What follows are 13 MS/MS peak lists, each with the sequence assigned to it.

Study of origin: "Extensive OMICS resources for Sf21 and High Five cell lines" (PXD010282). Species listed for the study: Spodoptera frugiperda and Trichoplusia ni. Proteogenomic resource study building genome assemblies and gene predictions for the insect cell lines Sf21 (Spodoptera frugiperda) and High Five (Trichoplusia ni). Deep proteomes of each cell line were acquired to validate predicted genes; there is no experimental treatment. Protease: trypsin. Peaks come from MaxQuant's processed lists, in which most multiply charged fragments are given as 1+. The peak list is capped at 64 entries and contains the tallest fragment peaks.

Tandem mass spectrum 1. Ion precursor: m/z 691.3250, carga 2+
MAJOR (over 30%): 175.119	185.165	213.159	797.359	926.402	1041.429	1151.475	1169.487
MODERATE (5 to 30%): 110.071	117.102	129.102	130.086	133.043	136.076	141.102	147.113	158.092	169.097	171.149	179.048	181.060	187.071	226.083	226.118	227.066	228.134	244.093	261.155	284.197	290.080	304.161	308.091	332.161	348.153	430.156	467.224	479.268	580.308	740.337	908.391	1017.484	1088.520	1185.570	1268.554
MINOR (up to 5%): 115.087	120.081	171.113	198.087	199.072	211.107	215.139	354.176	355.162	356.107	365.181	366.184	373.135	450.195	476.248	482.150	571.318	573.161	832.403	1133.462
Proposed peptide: IVQDEGC(cam)LYER (confidence 0.99)
Modifications: carbamidomethylation on C7 | Precursor mass error: +0.8 ppm | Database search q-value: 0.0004
Explained peaks: {"185.165": "a2", "1041.429": "y8", "797.359": "y6", "926.402": "y7", "1169.487": "y9", "175.119": "y1", "1151.475": "y9-H2O", "213.159": "b2", "467.224": "y3", "580.308": "y4", "304.161": "y2", "244.093": "internal-QD", "740.337": "y5", "228.134": "internal-VQ", "1268.554": "y10", "908.391": "y7-H2O", "430.156": "internal-QDEG", "136.076": "immonium Y", "133.043": "immonium C(cam)", "187.071": "internal-EG", "158.092": "y1-NH3", "450.195": "y3-NH3", "373.135": "internal-QDE"}

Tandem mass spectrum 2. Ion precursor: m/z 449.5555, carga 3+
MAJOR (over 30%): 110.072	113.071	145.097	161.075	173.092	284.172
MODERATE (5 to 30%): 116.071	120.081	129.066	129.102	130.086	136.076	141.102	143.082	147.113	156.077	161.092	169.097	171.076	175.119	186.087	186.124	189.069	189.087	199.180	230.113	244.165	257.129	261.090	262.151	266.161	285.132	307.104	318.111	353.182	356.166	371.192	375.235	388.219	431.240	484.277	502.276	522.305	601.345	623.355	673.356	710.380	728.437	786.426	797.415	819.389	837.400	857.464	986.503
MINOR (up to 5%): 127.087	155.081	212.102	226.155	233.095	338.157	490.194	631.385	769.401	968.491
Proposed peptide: TAGMEAGQVAFHK (confidence 0.99)
Modifications: none | Precursor mass error: -0.1 ppm | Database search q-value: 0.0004
Explained peaks: {"145.097": "a2", "110.072": "immonium H", "161.075": "internal-GM-CO", "173.092": "b2", "284.172": "y2", "189.069": "internal-GM", "129.102": "y1-H2O", "502.276": "y4", "147.113": "y1", "786.426": "y7", "266.161": "y2-H2O", "120.081": "immonium F", "857.464": "y8", "431.240": "y3", "601.345": "y5", "130.086": "y1-NH3", "285.132": "internal-FH", "230.113": "b3", "318.111": "internal-GME", "186.087": "internal-GQ", "986.503": "y9", "129.066": "internal-AG", "261.090": "internal-ME", "155.081": "b2-H2O", "769.401": "y7-NH3", "212.102": "b3-H2O", "490.194": "b5", "968.491": "y9-H2O", "233.095": "internal-ME-CO"}

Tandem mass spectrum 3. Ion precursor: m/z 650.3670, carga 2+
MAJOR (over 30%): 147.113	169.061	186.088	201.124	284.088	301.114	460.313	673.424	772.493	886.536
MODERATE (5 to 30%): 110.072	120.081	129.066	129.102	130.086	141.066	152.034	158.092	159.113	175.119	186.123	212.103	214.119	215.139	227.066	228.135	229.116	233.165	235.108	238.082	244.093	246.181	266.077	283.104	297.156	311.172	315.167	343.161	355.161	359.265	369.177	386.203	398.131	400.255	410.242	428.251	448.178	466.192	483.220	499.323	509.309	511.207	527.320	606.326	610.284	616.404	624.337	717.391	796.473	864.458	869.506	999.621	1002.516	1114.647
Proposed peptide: GQDLNVGGVTLVK (confidence 0.99)
Modifications: none | Precursor mass error: +0.0 ppm | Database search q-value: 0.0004
Explained peaks: {"301.114": "b3", "673.424": "y7", "186.088": "b2", "284.088": "b3-NH3", "169.061": "b2-NH3", "886.536": "y9", "201.124": "internal-VT", "772.493": "y8", "460.313": "y4", "147.113": "y1", "246.181": "y2", "1114.647": "y11", "129.102": "y1-H2O", "359.265": "y3", "130.086": "y1-NH3", "229.116": "internal-DL", "343.161": "internal-DLN", "315.167": "internal-GGVT", "999.621": "y10", "214.119": "internal-NV", "616.404": "y6", "186.123": "internal-NV-CO", "244.093": "internal-QD", "215.139": "internal-TL", "228.135": "internal-LN", "283.104": "b3-H2O", "158.092": "a2", "869.506": "y9-NH3", "610.284": "b6-NH3"}

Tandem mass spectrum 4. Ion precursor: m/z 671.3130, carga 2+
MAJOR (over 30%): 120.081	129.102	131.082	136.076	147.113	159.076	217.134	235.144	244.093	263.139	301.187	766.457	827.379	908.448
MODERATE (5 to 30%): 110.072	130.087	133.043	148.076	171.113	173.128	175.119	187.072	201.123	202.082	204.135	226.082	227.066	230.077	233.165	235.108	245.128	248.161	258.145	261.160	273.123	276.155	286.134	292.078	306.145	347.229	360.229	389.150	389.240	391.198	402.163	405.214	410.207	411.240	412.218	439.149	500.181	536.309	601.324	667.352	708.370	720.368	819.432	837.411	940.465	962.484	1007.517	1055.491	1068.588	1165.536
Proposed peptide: SAQDIC(cam)MFLEK (confidence 0.99)
Modifications: carbamidomethylation on C6 | Precursor mass error: +0.7 ppm | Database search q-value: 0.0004
Explained peaks: {"120.081": "immonium F", "131.082": "a2", "147.113": "y1", "129.102": "y1-H2O", "827.379": "y6", "159.076": "b2", "130.087": "y1-NH3", "1055.491": "y8", "389.240": "y3", "439.149": "internal-C(cam)MF", "536.309": "y4", "258.145": "y2-H2O", "276.155": "y2", "667.352": "y5", "940.465": "y7", "389.150": "internal-DIC(cam)", "1165.536": "y9-H2O", "133.043": "immonium C(cam)", "402.163": "b4"}

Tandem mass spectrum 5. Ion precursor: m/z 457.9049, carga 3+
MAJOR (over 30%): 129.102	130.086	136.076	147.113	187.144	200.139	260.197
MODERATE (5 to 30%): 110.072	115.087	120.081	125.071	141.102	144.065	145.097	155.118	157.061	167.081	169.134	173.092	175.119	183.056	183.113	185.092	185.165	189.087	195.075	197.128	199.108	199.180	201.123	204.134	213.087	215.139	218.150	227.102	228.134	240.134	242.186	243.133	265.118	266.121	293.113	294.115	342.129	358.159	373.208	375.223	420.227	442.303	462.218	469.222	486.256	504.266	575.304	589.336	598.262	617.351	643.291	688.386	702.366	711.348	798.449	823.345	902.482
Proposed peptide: DPEKPSTLEDLK (confidence 0.99)
Modifications: none | Precursor mass error: -0.0 ppm | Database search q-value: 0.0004
Explained peaks: {"129.102": "y1-H2O", "147.113": "y1", "260.197": "y2", "130.086": "y1-NH3", "185.092": "a2", "504.266": "y4", "902.482": "y8", "617.351": "y5", "227.102": "b4-NH3^2+", "213.087": "b2", "358.159": "internal-LED", "375.223": "y3", "486.256": "y4-H2O", "643.291": "internal-PSTLED", "342.129": "b3", "242.186": "y2-H2O", "195.075": "b2-H2O"}

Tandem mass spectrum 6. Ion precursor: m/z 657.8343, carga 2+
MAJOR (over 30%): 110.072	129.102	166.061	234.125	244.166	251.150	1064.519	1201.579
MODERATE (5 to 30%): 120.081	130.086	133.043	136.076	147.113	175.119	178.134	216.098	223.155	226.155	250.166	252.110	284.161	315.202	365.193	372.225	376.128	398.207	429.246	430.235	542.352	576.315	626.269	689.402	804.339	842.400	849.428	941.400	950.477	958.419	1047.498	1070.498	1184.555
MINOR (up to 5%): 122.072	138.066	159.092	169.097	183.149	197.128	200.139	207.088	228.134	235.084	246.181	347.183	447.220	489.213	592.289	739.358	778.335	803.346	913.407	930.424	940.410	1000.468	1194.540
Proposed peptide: IHNTC(cam)LFGGAPK (confidence 0.99)
Modifications: carbamidomethylation on C5 | Precursor mass error: -0.8 ppm | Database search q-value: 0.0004
Explained peaks: {"251.150": "b2", "110.072": "immonium H", "244.166": "y2", "1064.519": "y10", "129.102": "y1-H2O", "1201.579": "y11", "147.113": "y1", "223.155": "a2", "950.477": "y9", "226.155": "y2-H2O", "252.110": "internal-HN", "429.246": "y5", "365.193": "b3", "576.315": "y6", "1184.555": "y11-NH3", "130.086": "y1-NH3", "120.081": "immonium F", "849.428": "y8", "372.225": "y4", "1047.498": "y10-NH3", "133.043": "immonium C(cam)", "315.202": "y3", "376.128": "internal-NTC(cam)", "626.269": "b5", "689.402": "y7", "216.098": "internal-NT", "592.289": "y11-H2O^2+", "1000.468": "b9", "489.213": "internal-NTC(cam)L", "347.183": "b3-H2O", "739.358": "b6", "169.097": "internal-AP"}

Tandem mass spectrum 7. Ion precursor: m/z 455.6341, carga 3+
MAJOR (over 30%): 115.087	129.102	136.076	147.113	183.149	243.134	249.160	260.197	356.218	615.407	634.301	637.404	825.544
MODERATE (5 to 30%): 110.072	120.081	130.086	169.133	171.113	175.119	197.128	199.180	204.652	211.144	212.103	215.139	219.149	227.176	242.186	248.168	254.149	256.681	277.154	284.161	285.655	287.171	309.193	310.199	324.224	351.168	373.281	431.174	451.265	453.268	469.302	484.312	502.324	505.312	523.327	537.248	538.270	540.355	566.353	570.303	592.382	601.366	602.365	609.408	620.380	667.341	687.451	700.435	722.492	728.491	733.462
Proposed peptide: KKPVSPIIEILK (confidence 0.99)
Modifications: none | Precursor mass error: +0.1 ppm | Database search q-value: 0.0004
Explained peaks: {"615.407": "y5", "129.102": "b2^2+", "356.218": "internal-IIE", "147.113": "y1", "260.197": "y2", "825.544": "y7", "637.404": "b6", "453.268": "internal-PIIE", "502.324": "y4", "130.086": "y1-NH3", "373.281": "y3", "728.491": "y6", "284.161": "internal-PVS", "620.380": "b6-NH3", "609.408": "a6", "540.355": "b5", "469.302": "internal-IIEI", "566.353": "internal-PIIEI", "310.199": "b6-H2O^2+", "733.462": "b7-NH3", "484.312": "y4-H2O", "523.327": "b5-NH3", "242.186": "y2-H2O"}

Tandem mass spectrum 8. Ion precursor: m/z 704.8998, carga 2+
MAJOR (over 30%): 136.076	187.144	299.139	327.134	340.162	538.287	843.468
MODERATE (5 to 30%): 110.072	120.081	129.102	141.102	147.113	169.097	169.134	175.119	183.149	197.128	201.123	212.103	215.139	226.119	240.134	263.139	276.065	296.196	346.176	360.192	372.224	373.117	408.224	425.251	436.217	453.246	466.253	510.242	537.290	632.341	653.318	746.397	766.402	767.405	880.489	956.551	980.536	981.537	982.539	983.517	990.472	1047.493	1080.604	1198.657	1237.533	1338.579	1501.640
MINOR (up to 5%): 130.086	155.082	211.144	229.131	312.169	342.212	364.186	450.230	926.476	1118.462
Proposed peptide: IPGGQIPAATSGLAR (confidence 0.90)
Modifications: none | Precursor mass error: +1.2 ppm | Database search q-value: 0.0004
Explained peaks: {"843.468": "y9", "175.119": "y1", "453.246": "b5", "425.251": "a5", "1198.657": "y13", "956.551": "y10", "436.217": "b5-NH3", "183.149": "a2", "342.212": "y3-NH3", "229.131": "y2-NH3", "211.144": "b2"}

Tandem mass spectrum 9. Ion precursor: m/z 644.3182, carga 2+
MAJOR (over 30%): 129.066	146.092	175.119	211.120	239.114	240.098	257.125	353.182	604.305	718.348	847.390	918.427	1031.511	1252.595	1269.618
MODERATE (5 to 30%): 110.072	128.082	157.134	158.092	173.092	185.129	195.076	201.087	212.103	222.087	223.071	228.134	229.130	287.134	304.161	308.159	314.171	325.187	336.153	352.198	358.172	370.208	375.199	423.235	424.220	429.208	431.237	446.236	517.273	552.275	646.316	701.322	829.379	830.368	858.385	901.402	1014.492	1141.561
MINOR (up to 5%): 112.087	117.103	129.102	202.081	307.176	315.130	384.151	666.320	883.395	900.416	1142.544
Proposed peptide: QQLAENSAAAER (confidence 0.99)
Modifications: none | Precursor mass error: +0.3 ppm | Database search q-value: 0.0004 | From protein: Structural maintenance of chromosomes protein (LOC118275639, A0A9R0DDT6) | Residues: 835-846 | Protein's organism: Spodoptera frugiperda
Explained peaks: {"918.427": "y9", "1031.511": "y10", "240.098": "b2-NH3", "239.114": "b2-H2O", "353.182": "b3-NH3", "718.348": "y7", "847.390": "y8", "175.119": "y1", "257.125": "b2", "604.305": "y6", "446.236": "y4", "517.273": "y5", "352.198": "b3-H2O", "201.087": "internal-AE", "375.199": "y3", "701.322": "y7-NH3", "830.368": "y8-NH3", "424.220": "b4-NH3", "370.208": "b3", "185.129": "internal-LA", "829.379": "y8-H2O", "304.161": "y2", "423.235": "b4-H2O", "901.402": "y9-NH3", "157.134": "internal-LA-CO", "358.172": "y3-NH3", "158.092": "y1-NH3", "552.275": "b5-H2O", "287.134": "y2-NH3", "173.092": "internal-AE-CO", "314.171": "internal-LAE", "1141.561": "y11-H2O", "429.208": "y4-NH3", "229.130": "a2", "1014.492": "y10-NH3", "1142.544": "y11-NH3", "112.087": "immonium R-NH3", "315.130": "internal-AEN", "900.416": "y9-H2O", "202.081": "internal-NS", "666.320": "b6-H2O"}

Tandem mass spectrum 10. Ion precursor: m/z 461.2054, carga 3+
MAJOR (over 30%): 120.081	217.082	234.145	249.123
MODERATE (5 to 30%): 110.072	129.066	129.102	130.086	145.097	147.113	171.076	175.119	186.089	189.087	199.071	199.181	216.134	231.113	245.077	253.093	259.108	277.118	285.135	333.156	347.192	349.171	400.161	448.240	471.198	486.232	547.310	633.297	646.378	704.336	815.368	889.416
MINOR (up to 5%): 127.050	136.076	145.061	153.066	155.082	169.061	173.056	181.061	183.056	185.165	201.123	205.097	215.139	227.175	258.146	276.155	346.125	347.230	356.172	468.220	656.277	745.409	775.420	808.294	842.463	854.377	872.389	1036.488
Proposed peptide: TDEFGQAFHDSK (confidence 0.99)
Modifications: none | Precursor mass error: -0.2 ppm | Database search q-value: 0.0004
Explained peaks: {"120.081": "immonium F", "234.145": "y2", "249.123": "internal-EF-CO", "217.082": "b2", "129.102": "y1-H2O", "147.113": "y1", "189.087": "a2", "277.118": "internal-EF", "110.072": "immonium H", "253.093": "internal-HD", "186.089": "internal-GQ", "704.336": "y6", "130.086": "y1-NH3", "889.416": "y8", "486.232": "y4", "245.077": "internal-DE", "349.171": "y3", "633.297": "y5", "216.134": "y2-H2O", "259.108": "internal-EF-H2O", "333.156": "internal-FGQ", "815.368": "y7-NH3", "199.071": "b2-H2O", "400.161": "internal-FHD", "471.198": "internal-AFHD", "285.135": "internal-FH", "346.125": "b3", "468.220": "y4-H2O", "356.172": "internal-AFH", "1036.488": "y9", "872.389": "y8-NH3", "205.097": "internal-FG"}

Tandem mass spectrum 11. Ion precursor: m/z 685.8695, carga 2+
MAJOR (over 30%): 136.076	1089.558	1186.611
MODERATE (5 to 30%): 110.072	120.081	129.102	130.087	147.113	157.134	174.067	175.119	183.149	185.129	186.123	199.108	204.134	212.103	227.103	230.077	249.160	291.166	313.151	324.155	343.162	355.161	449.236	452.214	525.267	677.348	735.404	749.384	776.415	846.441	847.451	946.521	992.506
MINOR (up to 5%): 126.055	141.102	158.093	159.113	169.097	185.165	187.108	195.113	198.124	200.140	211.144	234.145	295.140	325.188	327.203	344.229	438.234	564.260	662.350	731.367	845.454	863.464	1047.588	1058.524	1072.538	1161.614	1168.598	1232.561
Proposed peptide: IAPPEQPLSFSGK (confidence 0.99)
Modifications: none | Precursor mass error: +0.2 ppm | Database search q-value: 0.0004
Explained peaks: {"1186.611": "y11", "1089.558": "y10", "735.404": "y7", "129.102": "y1-H2O", "147.113": "y1", "204.134": "y2", "291.166": "y3", "355.161": "internal-PEQ", "120.081": "immonium F", "452.214": "internal-PPEQ", "130.087": "y1-NH3", "227.103": "internal-PE", "157.134": "a2", "992.506": "y9", "185.129": "b2", "525.267": "y5", "324.155": "internal-PPE", "183.149": "internal-PL-CO", "846.441": "y8-NH3", "186.123": "y2-H2O", "199.108": "internal-PE-CO", "141.102": "internal-AP-CO", "1168.598": "y11-H2O", "863.464": "y8", "1072.538": "y10-NH3", "845.454": "y8-H2O", "438.234": "y4", "662.350": "internal-PPEQPL", "211.144": "internal-PL", "169.097": "internal-AP", "195.113": "internal-PP", "187.108": "y2-NH3"}

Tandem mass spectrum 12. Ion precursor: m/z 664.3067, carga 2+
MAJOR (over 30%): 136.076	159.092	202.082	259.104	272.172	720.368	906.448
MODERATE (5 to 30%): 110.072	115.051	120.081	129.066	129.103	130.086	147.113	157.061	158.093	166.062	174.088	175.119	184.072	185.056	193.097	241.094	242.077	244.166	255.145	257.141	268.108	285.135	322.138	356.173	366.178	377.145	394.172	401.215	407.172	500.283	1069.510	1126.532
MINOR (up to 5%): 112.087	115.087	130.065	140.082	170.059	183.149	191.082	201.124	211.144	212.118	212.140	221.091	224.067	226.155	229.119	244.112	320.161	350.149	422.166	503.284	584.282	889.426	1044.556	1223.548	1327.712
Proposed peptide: NSGYWGYVEPR (confidence 0.99)
Modifications: none | Precursor mass error: -0.3 ppm | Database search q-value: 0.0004
Explained peaks: {"272.172": "y2", "202.082": "b2", "720.368": "y6", "906.448": "y7", "136.076": "immonium Y", "259.104": "b3", "159.092": "immonium W", "255.145": "y2-NH3", "1126.532": "y9", "174.088": "a2", "175.119": "y1", "185.056": "b2-NH3", "184.072": "b2-H2O", "500.283": "y4", "1069.510": "y8", "241.094": "b3-H2O", "242.077": "b3-NH3", "407.172": "internal-GYW", "394.172": "a4", "193.097": "internal-GY-CO", "401.215": "y3", "158.093": "y1-NH3", "221.091": "internal-GY", "889.426": "y7-NH3", "320.161": "internal-GYV", "229.119": "internal-VE", "201.124": "internal-VE-CO", "350.149": "internal-YW", "422.166": "b4", "112.087": "immonium R-NH3"}

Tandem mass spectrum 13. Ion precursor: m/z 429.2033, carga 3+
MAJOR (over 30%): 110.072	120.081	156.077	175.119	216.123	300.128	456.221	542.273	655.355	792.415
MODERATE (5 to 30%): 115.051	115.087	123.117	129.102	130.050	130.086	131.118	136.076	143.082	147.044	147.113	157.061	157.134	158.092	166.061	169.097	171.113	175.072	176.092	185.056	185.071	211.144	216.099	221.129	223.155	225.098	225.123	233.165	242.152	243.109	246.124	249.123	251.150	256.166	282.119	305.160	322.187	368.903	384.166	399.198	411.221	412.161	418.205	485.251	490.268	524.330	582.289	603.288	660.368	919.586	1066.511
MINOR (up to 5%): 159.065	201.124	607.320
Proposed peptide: DSQYHIGYFR (confidence 0.99)
Modifications: none | Precursor mass error: -0.5 ppm | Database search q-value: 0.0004
Explained peaks: {"110.072": "immonium H", "120.081": "immonium F", "542.273": "y4", "175.119": "y1", "655.355": "y5", "792.415": "y6", "136.076": "immonium Y", "175.072": "a2", "322.187": "y2", "305.160": "y2-NH3", "485.251": "y3", "158.092": "y1-NH3", "1066.511": "y8-NH3", "185.056": "b2-H2O"}